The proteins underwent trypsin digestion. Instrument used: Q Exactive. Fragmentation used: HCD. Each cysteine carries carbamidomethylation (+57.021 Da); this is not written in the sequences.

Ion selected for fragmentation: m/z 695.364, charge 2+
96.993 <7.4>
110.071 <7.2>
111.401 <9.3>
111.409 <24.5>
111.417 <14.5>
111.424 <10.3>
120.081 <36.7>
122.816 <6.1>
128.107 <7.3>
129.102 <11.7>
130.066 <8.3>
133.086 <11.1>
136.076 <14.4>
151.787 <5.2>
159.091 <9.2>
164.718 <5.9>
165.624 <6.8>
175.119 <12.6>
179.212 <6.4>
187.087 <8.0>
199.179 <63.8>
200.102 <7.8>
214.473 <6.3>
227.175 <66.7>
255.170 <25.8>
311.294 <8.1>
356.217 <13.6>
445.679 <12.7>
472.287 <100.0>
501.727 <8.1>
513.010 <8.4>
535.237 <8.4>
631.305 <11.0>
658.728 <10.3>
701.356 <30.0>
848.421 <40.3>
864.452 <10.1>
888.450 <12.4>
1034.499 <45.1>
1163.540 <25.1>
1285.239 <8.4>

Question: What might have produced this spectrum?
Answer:
* LLEWFNDPSLR (0.99)

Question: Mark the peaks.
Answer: 175.119 -> y1+ | 472.287 -> y4+ | 701.356 -> y6+ | 848.421 -> y7+ | 1034.499 -> y8+ | 1163.540 -> y9+ | 227.175 -> b2+ | 356.217 -> b3+ | 199.179 -> a2+ | 120.081 -> F immonium | 159.091 -> W immonium

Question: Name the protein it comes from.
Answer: Rap guanine nucleotide exchange factor 2 (Rapgef2, Q8CHG7), residues 316 to 326.

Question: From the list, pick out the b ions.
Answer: b2 and b3.